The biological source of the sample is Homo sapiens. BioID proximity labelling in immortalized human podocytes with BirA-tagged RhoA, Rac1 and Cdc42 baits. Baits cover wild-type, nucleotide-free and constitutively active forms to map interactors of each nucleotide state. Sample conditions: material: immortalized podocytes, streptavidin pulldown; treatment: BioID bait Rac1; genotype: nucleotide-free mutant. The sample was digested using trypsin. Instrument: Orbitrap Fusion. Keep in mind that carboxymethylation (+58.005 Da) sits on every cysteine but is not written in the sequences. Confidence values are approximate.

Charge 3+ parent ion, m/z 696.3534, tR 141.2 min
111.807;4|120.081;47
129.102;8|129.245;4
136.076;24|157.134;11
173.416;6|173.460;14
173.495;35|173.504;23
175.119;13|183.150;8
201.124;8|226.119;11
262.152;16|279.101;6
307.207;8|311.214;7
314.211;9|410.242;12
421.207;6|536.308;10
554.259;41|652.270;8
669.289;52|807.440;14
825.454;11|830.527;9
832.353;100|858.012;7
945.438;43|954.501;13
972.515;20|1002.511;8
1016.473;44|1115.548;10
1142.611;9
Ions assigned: 175.119 y(1)+ +R; 262.152 y(2)+ +S; 554.259 y(4)+ +YE; 669.289 y(5)+ +D; 832.353 y(6)+ +Y; 945.438 y(7)+ +L; 1016.473 y(8)+ +A; 1115.548 y(9)+ +V; 226.119 b(3)+ +AGP; 410.242 b(5)+ +LA; 825.454 b(10)+; 972.515 b(11)+ +F; 1142.611 b(13)+ +VA; 652.270 y(5)-NH3+; 807.440 b(10)-H2O+; 954.501 b(11)-H2O+; 201.124 internal VT; 279.101 internal YD; 120.081 imm F; 136.076 imm Y
Best hit: AGPLAGGVTTFVALYDYESR [0.99]
Modifications: none | Precursor error: +0.6 ppm | Intensity explained: 74% | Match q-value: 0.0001 | Protein match: Proto-oncogene tyrosine-protein kinase Src (SRC, P12931) | Protein positions: 79-98 | Measured neutral mass: 2086.038 Da | Order not fixed by the main ion series: A1-P3, L4-A5, G6-T10, Y17-E18